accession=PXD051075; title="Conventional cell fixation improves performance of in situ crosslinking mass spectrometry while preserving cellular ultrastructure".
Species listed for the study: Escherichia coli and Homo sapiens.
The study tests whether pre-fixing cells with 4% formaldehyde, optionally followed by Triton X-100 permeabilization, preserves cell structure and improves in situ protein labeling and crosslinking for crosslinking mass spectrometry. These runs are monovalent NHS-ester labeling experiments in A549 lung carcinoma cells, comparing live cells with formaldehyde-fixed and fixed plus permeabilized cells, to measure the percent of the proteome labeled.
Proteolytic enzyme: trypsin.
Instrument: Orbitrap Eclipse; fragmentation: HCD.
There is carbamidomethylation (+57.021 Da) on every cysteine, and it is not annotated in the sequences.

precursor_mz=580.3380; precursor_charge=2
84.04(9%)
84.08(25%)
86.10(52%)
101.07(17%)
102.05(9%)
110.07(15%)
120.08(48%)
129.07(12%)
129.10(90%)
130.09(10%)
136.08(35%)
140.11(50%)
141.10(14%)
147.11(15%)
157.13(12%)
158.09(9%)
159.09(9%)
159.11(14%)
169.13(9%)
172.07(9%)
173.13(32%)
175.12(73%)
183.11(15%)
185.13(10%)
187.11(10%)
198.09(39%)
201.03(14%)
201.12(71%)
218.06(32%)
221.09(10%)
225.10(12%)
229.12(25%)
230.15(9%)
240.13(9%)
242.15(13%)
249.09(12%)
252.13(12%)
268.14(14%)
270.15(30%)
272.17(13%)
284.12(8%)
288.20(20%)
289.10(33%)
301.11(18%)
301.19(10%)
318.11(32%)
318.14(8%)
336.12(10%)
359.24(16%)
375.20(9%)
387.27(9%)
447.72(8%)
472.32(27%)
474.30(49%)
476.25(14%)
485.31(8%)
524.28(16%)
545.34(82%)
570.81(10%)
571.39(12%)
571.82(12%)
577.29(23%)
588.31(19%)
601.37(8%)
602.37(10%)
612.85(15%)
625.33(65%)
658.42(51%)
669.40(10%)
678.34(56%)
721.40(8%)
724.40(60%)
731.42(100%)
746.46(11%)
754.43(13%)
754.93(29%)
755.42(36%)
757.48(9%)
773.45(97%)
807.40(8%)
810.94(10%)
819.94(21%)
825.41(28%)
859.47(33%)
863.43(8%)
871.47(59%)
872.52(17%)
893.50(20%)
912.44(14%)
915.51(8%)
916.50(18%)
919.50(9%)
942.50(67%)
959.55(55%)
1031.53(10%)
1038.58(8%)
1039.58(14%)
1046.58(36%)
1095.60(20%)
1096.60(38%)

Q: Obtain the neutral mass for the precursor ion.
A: The value is 1158.661 Da, the product of (m/z − 1.00728) and 2.

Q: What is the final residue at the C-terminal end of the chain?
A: Arginine (R).

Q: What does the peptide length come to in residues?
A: 10 residues long.

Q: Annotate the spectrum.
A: {"175.12": "y1", "359.24": "y2", "472.32": "y3", "571.39": "y4", "658.42": "y5", "773.45": "y6", "872.52": "y7", "959.55": "y8", "1046.58": "y9", "201.12": "b2", "158.09": "y1-NH3", "183.11": "b2-H2O", "270.15": "b3-H2O", "173.13": "a2", "571.82": "precursor-NH3^2", "86.10": "imm(L/I)"}

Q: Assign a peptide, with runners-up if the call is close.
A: LSSVDSVLK(prop)R
Probability correct: 90%

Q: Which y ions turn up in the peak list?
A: y1, y2, y3, y4, y5, y6, y7, y8 and y9.

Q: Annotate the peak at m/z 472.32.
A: The ion y3 gives the peak at m/z 472.32; it corresponds to the last 3 residues (LKR), charge 1+.

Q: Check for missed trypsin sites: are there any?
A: Zero missed sites.

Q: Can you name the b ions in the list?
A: b2.